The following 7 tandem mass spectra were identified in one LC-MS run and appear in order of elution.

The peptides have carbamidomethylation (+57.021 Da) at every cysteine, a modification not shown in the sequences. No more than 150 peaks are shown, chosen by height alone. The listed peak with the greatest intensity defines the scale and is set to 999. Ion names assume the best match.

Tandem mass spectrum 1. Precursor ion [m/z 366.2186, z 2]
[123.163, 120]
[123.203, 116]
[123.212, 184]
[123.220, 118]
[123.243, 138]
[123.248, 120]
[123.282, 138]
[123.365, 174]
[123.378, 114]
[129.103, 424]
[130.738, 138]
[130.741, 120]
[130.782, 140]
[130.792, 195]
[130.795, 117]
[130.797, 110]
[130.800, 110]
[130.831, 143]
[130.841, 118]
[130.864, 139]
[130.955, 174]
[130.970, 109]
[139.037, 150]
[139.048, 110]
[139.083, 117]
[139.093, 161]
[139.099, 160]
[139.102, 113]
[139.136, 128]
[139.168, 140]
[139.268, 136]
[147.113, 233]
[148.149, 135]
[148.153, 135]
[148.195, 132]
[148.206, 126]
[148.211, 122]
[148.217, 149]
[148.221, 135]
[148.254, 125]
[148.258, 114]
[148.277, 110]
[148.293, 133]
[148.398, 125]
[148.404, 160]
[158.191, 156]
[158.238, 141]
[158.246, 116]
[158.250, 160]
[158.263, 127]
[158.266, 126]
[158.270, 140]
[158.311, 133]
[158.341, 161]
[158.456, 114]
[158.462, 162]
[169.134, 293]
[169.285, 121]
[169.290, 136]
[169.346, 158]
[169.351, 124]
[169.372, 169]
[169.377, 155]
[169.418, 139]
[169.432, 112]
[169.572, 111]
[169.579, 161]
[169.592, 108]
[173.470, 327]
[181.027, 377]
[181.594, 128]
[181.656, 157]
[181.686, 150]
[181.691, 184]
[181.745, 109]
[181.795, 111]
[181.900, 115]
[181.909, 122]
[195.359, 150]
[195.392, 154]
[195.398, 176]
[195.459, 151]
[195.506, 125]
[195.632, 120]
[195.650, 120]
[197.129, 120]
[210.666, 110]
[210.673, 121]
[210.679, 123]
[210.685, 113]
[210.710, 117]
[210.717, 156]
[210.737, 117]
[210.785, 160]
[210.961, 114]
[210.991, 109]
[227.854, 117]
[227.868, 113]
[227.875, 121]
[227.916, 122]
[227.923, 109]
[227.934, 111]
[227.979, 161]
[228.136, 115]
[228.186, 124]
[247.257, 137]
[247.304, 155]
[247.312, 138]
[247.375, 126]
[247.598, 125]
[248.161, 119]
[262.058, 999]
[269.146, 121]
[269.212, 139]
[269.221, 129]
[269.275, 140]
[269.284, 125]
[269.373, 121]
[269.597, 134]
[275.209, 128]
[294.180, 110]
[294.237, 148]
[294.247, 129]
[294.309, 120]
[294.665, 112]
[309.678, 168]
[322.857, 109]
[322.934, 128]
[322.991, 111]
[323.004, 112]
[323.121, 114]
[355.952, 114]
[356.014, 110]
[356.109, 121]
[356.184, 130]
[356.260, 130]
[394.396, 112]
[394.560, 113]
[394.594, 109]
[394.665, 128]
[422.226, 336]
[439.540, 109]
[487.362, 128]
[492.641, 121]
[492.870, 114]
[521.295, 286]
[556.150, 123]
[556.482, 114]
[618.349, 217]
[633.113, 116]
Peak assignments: y1 +K at 147.113, y2 +T at 248.161, y4 +SS at 422.226, y5 +V at 521.295, y6 +P at 618.349, y6^2+ at 309.678, y1-H2O at 129.103
Putative peptide: IPVSSTK
Probability: 0.90
Chemical formula: C32H58N8O11
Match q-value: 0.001
Protein: 3-oxoacyl-[acyl-carrier-protein] synthase 2 (fabF, Q1PYH6)

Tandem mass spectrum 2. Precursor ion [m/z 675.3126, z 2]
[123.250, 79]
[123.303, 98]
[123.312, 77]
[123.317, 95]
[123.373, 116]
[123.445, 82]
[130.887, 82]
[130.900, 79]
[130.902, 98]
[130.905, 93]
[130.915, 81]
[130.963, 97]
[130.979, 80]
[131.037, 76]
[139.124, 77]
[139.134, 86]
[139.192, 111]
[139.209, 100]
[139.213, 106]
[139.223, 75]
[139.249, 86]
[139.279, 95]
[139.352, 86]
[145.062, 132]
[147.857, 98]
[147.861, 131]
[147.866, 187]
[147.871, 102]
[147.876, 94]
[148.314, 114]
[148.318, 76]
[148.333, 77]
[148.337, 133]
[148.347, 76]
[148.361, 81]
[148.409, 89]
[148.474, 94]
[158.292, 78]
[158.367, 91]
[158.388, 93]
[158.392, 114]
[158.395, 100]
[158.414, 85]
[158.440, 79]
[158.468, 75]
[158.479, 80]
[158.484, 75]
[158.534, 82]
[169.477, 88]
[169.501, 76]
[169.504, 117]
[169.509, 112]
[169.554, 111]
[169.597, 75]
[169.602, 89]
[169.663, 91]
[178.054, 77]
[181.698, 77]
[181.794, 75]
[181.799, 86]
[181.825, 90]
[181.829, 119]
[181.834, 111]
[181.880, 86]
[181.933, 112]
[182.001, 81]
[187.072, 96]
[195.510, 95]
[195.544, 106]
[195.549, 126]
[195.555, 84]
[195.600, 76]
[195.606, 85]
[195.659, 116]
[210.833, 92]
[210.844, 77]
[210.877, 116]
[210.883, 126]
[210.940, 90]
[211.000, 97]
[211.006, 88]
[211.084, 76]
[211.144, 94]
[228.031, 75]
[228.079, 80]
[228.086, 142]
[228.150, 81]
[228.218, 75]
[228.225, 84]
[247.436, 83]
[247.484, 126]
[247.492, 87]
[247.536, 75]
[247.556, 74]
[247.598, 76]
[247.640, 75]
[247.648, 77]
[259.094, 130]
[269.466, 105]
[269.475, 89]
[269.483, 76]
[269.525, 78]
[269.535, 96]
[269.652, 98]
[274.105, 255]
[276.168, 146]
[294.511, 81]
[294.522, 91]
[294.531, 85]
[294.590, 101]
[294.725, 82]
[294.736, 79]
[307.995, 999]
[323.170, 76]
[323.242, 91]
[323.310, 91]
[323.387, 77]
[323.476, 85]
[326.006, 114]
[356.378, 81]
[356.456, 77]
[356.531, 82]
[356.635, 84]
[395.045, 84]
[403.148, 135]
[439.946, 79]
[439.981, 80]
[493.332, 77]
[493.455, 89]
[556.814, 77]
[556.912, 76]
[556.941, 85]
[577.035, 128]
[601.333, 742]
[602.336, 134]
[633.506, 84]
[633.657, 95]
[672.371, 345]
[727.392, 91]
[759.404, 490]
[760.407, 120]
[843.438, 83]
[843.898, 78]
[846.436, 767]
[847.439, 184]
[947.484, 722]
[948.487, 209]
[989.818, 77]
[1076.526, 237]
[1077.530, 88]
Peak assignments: y2 +TR at 276.168, y5 +PVE at 601.333, y6 +A at 672.371, y7 +S at 759.404, y8 +S at 846.436, y9 +T at 947.484, y10 +E at 1076.526, b2 +SG at 145.062, b3 +E at 274.105, b4 +E at 403.148, y5 M+1 at 602.336, y7 M+1 at 760.407, y8 M+1 at 847.439, y9 M+1 at 948.487, y10 M+1 at 1077.530
Putative peptide: SGEETSSAPVETR
Probability: 0.99
Chemical formula: C53H88N16O25
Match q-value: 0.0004
Protein: Exonuclease SbcC (KsCSTR_07100, Q1PZM2)

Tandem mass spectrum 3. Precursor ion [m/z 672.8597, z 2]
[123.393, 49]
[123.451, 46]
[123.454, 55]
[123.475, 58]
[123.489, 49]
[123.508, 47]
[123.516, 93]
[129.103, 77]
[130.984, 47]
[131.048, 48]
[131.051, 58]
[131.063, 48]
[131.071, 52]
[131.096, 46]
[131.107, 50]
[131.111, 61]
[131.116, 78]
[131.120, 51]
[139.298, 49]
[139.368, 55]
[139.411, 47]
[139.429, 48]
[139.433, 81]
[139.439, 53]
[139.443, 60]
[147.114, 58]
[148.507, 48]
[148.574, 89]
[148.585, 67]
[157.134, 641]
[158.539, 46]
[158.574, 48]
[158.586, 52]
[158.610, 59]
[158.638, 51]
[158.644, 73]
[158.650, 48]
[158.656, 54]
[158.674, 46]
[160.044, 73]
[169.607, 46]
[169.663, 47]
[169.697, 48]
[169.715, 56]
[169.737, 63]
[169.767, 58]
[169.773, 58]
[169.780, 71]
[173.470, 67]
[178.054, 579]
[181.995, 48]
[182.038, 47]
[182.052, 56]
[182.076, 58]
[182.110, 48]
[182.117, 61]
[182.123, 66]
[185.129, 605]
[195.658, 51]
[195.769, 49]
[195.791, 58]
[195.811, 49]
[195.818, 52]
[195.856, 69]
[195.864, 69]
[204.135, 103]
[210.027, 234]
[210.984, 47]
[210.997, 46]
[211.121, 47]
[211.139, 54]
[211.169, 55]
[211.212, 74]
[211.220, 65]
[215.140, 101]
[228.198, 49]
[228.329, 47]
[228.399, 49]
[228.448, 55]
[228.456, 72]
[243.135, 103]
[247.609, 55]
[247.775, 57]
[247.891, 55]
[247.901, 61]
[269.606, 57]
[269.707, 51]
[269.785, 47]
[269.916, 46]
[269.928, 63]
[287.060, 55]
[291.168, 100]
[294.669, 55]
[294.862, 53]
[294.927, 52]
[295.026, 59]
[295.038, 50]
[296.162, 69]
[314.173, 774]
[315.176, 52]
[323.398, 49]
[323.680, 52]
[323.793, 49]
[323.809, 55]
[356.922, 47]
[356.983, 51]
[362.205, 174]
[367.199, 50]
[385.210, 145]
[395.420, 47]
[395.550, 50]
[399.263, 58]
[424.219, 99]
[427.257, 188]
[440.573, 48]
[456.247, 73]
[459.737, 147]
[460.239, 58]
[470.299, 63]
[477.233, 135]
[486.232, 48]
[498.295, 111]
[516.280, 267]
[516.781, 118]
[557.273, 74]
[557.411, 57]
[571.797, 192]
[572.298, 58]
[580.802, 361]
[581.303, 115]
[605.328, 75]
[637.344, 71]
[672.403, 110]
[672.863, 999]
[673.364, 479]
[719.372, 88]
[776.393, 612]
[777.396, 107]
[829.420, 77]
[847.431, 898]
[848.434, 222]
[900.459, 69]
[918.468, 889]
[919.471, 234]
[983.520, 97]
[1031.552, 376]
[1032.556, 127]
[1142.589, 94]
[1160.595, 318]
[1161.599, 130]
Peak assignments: y1 +K at 147.114, y2 +G at 204.135, y3 +S at 291.168, y4 +A at 362.205, y5 +D at 477.233, y6 +K at 605.328, y7 +N at 719.372, y8 +G at 776.393, y9 +A at 847.431, y9^2+ at 424.219, y10 +A at 918.468, y10^2+ at 459.737, y11 +L at 1031.552, y11^2+ at 516.280, y12 +E at 1160.595, y12^2+ at 580.802, y13^2+ +I at 637.344, b2 +AI at 185.129, b3 +E at 314.173, b4 +L at 427.257, b5 +A at 498.295, b10 at 983.520, y1-H2O at 129.103, y9-H2O at 829.420, y10-H2O at 900.459, y12-H2O at 1142.589, y12-H2O^2+ at 571.797, b3-H2O at 296.162, a2 at 157.134, a4 at 399.263, a5 at 470.299, precursor^2+ at 672.863, internal-IE-CO at 215.140, internal-IE at 243.135, internal-ELAA at 385.210, b3 M+1 at 315.176, y10^2+ M+1 at 460.239, y11^2+ M+1 at 516.781, y12-H2O^2+ M+1 at 572.298, y12^2+ M+1 at 581.303, precursor^2+ M+1 at 673.364, y8 M+1 at 777.396, y9 M+1 at 848.434, y10 M+1 at 919.471, y11 M+1 at 1032.556, y12 M+1 at 1161.599
Putative peptide: AIELAAGNKDASGK
Probability: 0.99
Chemical formula: C56H97N17O21
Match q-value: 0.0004
Protein: Putative dTDP-glucose 4,6-dehydratase (spcE, Q1Q652)

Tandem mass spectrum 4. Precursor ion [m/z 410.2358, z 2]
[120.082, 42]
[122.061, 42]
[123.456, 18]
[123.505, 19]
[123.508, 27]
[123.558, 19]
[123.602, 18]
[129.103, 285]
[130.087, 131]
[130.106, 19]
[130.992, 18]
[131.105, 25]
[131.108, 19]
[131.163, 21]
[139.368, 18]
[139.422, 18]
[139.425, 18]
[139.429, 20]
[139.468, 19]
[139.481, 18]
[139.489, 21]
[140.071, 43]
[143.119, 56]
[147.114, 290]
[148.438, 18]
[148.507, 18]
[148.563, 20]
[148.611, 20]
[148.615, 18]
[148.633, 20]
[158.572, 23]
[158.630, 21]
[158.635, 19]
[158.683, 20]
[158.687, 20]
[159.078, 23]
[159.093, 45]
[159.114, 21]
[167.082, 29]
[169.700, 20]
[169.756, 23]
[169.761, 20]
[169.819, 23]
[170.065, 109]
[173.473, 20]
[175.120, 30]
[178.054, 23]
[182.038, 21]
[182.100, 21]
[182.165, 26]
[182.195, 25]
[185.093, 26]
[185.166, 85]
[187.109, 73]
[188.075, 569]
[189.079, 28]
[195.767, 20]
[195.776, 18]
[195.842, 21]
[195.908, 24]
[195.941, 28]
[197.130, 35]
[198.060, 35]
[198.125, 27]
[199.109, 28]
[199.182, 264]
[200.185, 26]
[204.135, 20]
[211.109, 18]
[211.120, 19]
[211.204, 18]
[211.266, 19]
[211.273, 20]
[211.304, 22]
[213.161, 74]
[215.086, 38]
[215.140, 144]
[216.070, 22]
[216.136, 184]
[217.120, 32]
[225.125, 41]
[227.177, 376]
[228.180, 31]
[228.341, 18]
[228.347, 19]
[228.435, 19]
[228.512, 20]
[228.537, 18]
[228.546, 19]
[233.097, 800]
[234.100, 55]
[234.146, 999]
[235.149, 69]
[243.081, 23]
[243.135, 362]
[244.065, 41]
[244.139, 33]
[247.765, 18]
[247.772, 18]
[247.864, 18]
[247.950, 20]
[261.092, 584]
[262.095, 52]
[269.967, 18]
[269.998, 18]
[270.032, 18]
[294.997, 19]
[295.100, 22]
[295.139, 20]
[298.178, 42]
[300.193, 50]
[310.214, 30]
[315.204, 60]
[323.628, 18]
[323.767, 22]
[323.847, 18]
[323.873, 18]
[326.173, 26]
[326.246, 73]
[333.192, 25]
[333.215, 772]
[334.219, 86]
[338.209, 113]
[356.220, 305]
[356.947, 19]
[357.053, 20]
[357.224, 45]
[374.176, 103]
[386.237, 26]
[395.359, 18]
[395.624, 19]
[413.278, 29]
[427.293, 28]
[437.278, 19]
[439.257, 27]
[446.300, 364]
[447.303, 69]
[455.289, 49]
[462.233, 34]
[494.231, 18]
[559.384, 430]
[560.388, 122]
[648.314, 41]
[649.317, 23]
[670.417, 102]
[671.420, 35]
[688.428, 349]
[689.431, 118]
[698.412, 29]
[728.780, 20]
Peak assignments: y1 +K at 147.114, y2 +S at 234.146, y3 +V at 333.215, y4 +I at 446.300, y5 +I at 559.384, y6 +E at 688.428, b2 +ME at 261.092, b3 +I at 374.176, y1-H2O at 129.103, y1-NH3 at 130.087, y2-H2O at 216.136, y2-NH3 at 217.120, y3-H2O at 315.204, y4-NH3^2+ at 215.140, y6-H2O at 670.417, b2-H2O at 243.081, a2 at 233.097, internal-VS-CO at 159.114, internal-IV-CO at 185.166, internal-VS at 187.109, internal-II-CO at 199.182, internal-IV at 213.161, internal-EI-H2O at 225.125, internal-II at 227.177, internal-EI at 243.135, internal-IVS at 300.193, internal-IIV at 326.246, internal-EII-H2O at 338.209, internal-EII at 356.220, internal-IIVS at 413.278, internal-EIIV at 455.289, y1-H2O M+1 at 130.106, internal-II-CO M+1 at 200.185, internal-II M+1 at 228.180, a2 M+1 at 234.100, y2 M+1 at 235.149, internal-EI M+1 at 244.139, b2 M+1 at 262.095, y3 M+1 at 334.219, internal-EII M+1 at 357.224, y4 M+1 at 447.303, y5 M+1 at 560.388, y6-H2O M+1 at 671.420, y6 M+1 at 689.431
Putative peptide: MEIIVSK
Probability: 0.99
Chemical formula: C36H66N8O11S
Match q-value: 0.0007
Protein: LL-diaminopimelate aminotransferase (dapC, Q1Q3U7)

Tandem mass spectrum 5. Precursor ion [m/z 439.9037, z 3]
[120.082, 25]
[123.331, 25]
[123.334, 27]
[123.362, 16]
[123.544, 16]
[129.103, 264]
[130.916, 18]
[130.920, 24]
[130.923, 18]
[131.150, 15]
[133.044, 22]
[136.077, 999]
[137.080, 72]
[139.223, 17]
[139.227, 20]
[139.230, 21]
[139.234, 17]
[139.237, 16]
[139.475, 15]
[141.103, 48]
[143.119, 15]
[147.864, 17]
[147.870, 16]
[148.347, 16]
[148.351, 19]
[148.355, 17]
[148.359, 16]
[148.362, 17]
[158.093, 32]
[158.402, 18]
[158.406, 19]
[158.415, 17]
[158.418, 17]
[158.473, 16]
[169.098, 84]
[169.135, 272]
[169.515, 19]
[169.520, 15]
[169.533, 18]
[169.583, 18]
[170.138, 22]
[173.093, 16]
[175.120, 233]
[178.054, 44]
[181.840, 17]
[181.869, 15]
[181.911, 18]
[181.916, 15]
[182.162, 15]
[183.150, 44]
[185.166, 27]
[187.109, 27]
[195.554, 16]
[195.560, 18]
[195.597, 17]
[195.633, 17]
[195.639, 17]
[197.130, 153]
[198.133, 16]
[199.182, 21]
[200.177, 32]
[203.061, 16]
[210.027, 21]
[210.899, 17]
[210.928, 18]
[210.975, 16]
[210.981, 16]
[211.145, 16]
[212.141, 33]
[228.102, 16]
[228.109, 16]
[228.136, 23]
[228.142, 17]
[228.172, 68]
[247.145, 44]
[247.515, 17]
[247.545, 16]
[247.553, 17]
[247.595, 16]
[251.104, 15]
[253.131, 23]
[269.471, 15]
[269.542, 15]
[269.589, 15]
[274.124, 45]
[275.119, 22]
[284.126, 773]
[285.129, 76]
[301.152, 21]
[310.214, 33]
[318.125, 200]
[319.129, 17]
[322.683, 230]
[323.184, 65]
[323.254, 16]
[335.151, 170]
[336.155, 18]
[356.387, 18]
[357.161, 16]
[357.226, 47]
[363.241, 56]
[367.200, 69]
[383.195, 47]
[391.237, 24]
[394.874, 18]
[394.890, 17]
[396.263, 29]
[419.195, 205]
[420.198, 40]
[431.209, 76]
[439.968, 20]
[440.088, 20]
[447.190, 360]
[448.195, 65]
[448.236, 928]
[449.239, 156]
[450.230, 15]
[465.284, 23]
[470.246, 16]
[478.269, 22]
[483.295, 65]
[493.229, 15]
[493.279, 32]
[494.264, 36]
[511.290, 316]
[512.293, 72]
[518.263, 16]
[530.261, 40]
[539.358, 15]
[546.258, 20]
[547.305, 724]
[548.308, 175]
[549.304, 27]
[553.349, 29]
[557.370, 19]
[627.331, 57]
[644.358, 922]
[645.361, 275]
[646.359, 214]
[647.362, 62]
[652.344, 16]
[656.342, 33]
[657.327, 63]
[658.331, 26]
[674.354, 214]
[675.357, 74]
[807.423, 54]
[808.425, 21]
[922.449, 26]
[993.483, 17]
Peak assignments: y1 +R at 175.120, y2 +C at 335.151, y3 +I at 448.236, y4 +V at 547.305, y5 +P at 644.358, y5^2+ at 322.683, y6 +Y at 807.423, y7 +D at 922.449, y8 +A at 993.483, b2 +KV at 228.172, b4 +PA at 396.263, b5 +D at 511.290, b6 +Y at 674.354, y1-NH3 at 158.093, y2-NH3 at 318.125, y3-NH3 at 431.209, y5-NH3 at 627.331, b2-NH3 at 211.145, b5-H2O at 493.279, b5-NH3 at 494.264, b5-H2O^2+ at 247.145, b6-H2O at 656.342, b6-NH3 at 657.327, a2 at 200.177, a5 at 483.295, a6 at 646.359, internal-PA-CO at 141.103, internal-PA at 169.098, internal-VP-CO at 169.135, internal-VP at 197.130, internal-IC at 274.124, internal-PAD at 284.126, internal-PVI at 310.214, internal-VPAD at 383.195, internal-PADY at 447.190, internal-PVIC at 470.246, imm(C(cam)) at 133.044, imm(Y) at 136.077, imm(Y) M+1 at 137.080, internal-VP M+1 at 198.133, internal-PAD M+1 at 285.129, y2-NH3 M+1 at 319.129, y5^2+ M+1 at 323.184, y2 M+1 at 336.155, internal-PADY M+1 at 448.195, y3 M+1 at 449.239, b5 M+1 at 512.293, y4 M+1 at 548.308, y5 M+1 at 645.361, a6 M+1 at 647.362, b6-NH3 M+1 at 658.331, b6 M+1 at 675.357, y6 M+1 at 808.425
Putative peptide: KVPADYPVICR
Probability: 0.99
Chemical formula: C59H96N16O16S
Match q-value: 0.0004

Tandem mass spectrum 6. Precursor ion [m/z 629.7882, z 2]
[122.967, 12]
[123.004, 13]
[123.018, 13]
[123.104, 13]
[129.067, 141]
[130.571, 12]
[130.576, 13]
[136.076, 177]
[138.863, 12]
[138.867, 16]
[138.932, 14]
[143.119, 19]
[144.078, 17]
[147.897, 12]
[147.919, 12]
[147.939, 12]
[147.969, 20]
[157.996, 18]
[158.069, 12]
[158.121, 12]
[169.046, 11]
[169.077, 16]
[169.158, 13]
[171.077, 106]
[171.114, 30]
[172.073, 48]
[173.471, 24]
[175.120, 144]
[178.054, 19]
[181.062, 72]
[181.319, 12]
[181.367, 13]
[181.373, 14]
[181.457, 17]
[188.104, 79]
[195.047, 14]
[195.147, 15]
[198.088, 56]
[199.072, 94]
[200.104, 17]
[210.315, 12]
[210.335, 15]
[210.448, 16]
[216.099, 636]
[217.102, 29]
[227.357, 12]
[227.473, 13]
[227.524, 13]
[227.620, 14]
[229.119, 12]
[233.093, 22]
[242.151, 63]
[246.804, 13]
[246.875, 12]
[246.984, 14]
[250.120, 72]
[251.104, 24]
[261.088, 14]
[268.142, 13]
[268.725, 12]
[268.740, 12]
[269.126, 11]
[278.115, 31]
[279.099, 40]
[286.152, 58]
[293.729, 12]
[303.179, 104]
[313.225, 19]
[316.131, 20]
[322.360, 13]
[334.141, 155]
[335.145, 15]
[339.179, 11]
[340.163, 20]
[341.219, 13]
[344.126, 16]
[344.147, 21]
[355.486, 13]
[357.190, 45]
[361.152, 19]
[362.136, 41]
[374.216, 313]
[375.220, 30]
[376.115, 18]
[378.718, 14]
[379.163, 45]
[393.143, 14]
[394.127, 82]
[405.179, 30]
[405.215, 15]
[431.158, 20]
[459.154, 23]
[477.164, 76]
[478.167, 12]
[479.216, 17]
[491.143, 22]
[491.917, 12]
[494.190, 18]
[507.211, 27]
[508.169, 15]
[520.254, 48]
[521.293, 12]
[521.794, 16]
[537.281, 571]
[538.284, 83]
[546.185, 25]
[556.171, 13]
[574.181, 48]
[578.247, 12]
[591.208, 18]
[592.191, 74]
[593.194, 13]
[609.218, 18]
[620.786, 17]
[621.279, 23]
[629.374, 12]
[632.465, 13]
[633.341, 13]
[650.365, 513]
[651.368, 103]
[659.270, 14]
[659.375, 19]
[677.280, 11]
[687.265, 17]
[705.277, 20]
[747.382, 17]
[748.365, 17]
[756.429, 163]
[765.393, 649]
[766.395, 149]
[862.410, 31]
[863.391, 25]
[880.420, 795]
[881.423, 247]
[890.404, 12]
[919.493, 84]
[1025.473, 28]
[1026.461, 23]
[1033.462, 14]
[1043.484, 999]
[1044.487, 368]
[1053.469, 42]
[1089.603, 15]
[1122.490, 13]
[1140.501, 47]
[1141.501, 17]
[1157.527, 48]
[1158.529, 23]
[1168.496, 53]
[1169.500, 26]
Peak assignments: y1 +R at 175.120, y2 +Q at 303.179, y3 +A at 374.216, y4 +Y at 537.281, y5 +L at 650.365, y6 +D at 765.393, y7 +D at 880.420, y8 +Y at 1043.484, y9 +N at 1157.527, b2 +TN at 216.099, b3 +Y at 379.163, b4 +D at 494.190, b5 +D at 609.218, y2-NH3 at 286.152, y3-NH3 at 357.190, y4-NH3 at 520.254, y5-NH3 at 633.341, y6-H2O at 747.382, y6-NH3 at 748.365, y7-H2O at 862.410, y7-NH3 at 863.391, y8-H2O at 1025.473, y8-NH3 at 1026.461, y9-NH3 at 1140.501, b2-H2O at 198.088, b2-NH3 at 199.072, b3-H2O at 361.152, b3-NH3 at 362.136, b4-NH3 at 477.164, b5-H2O at 591.208, b5-NH3 at 592.191, b6-NH3 at 705.277, a2 at 188.104, precursor-H2O^2+ at 620.786, precursor-NH3^2+ at 621.279, internal-AQ at 200.104, internal-DL at 229.119, internal-NY-CO at 250.120, internal-YD-CO at 251.104, internal-NY at 278.115, internal-YD at 279.099, internal-DDL at 344.147, internal-NYD at 393.143, internal-YDD at 394.127, internal-YDDL at 507.211, internal-NYDD at 508.169, imm(Y) at 136.076, b2 M+1 at 217.102, y3 M+1 at 375.220, b4-NH3 M+1 at 478.167, y4 M+1 at 538.284, b5-NH3 M+1 at 593.194, y5 M+1 at 651.368, y6 M+1 at 766.395, y7 M+1 at 881.423, y8 M+1 at 1044.487, y9-NH3 M+1 at 1141.501, y9 M+1 at 1158.529
Putative peptide: TNYDDLYAQR
Probability: 0.99
Chemical formula: C54H79N15O20
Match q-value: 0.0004
Protein: Exported protein (KsCSTR_01660, Q1PUX8)
Another precursor seems to contribute: VAAVYPPNSITK/2 at m/z 630.35, with b2 at 171.114, b3 at 242.151, b4 at 341.219, y6 at 659.375, y7 at 756.429, y8 at 919.493, y10 at 1089.603

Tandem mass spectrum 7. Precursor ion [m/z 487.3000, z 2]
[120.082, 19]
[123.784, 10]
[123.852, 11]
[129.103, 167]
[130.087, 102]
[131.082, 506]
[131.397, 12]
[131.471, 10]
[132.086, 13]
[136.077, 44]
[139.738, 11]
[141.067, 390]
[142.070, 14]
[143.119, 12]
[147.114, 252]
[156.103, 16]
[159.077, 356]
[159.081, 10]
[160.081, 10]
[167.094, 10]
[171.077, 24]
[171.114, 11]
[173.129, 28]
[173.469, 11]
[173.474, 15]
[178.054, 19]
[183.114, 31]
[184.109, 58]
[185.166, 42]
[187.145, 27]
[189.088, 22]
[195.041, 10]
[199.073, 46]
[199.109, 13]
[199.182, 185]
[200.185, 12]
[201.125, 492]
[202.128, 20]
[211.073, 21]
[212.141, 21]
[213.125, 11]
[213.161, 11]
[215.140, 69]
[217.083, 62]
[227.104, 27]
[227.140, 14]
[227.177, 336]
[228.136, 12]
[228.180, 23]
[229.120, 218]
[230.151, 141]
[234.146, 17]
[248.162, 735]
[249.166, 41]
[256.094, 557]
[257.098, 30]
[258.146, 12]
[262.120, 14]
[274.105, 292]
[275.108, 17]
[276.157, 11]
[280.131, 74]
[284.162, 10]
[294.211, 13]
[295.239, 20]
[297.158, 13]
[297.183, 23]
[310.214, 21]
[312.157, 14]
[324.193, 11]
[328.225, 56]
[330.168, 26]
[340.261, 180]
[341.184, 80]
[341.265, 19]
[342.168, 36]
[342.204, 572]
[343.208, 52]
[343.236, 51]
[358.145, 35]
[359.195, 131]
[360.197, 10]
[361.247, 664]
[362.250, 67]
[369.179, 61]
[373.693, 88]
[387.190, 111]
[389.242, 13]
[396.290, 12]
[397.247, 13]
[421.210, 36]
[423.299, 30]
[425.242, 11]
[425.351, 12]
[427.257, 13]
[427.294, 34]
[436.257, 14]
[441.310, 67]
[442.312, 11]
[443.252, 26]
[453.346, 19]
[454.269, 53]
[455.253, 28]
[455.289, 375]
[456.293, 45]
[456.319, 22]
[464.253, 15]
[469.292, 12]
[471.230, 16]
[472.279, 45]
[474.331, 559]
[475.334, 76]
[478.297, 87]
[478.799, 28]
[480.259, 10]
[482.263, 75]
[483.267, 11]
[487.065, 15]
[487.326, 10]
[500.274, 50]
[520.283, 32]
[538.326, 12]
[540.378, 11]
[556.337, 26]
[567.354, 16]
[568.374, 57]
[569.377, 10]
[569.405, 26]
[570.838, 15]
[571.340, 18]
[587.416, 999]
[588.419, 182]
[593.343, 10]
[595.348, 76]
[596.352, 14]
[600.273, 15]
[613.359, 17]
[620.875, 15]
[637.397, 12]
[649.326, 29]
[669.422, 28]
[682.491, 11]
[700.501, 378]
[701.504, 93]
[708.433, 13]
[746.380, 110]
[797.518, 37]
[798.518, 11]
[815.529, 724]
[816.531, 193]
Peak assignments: y1 +K at 147.114, y2 +T at 248.162, y3 +I at 361.247, y4 +I at 474.331, y5 +L at 587.416, y5^2+ at 294.211, y6 +I at 700.501, y7 +D at 815.529, b2 +GT at 159.077, b3 +D at 274.105, b4 +I at 387.190, b5 +L at 500.274, b6 +I at 613.359, y1-H2O at 129.103, y1-NH3 at 130.087, y2-H2O at 230.151, y3-H2O at 343.236, y4-H2O at 456.319, y5-H2O at 569.405, y6-H2O at 682.491, y7-H2O at 797.518, b2-H2O at 141.067, b3-H2O at 256.094, b4-H2O at 369.179, b5-H2O at 482.263, b6-H2O at 595.348, b7-H2O at 708.433, a2 at 131.082, a4 at 359.195, a5 at 472.279, precursor-H2O^2+ at 478.297, internal-IT-CO at 187.145, internal-TD-CO at 189.088, internal-TD-H2O at 199.073, internal-IL-CO at 199.182, internal-DI-CO at 201.125, internal-IT at 215.140, internal-TD at 217.083, internal-IL at 227.177, internal-DI at 229.120, internal-IIT-H2O at 310.214, internal-TDI-H2O at 312.157, internal-IIT at 328.225, internal-TDI at 330.168, internal-ILI at 340.261, internal-DIL at 342.204, internal-LIIT at 441.310, internal-TDIL at 443.252, internal-ILII at 453.346, internal-DILI at 455.289, a2 M+1 at 132.086, b2-H2O M+1 at 142.070, b2 M+1 at 160.081, internal-IL-CO M+1 at 200.185, internal-DI-CO M+1 at 202.128, internal-IL M+1 at 228.180, y2 M+1 at 249.166, b3-H2O M+1 at 257.098, b3 M+1 at 275.108, internal-ILI M+1 at 341.265, internal-DIL M+1 at 343.208, a4 M+1 at 360.197, y3 M+1 at 362.250, internal-LIIT M+1 at 442.312, internal-DILI M+1 at 456.293, y4 M+1 at 475.334, precursor-H2O^2+ M+1 at 478.799, b5-H2O M+1 at 483.267, y5 M+1 at 588.419, b6-H2O M+1 at 596.352, y6 M+1 at 701.504, y7-H2O M+1 at 798.518, y7 M+1 at 816.531
Putative peptide: GTDILIITK
Probability: 0.99
Chemical formula: C44H80N10O14
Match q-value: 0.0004
Protein: Putative ribokinase RbsK (rbsK, Q1PYW4)

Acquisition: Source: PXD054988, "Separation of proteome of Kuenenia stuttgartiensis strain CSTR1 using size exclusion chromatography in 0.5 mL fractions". The sample analysed here came from Candidatus Kuenenia stuttgartensis. Recorded for this sample: run type: fraction series; strain: CSTR1; material: cell extract; extract: size exclusion fraction F18 (0.5 mL); fraction: F18. enzyme=trypsin. Instrument: Orbitrap Fusion, HCD.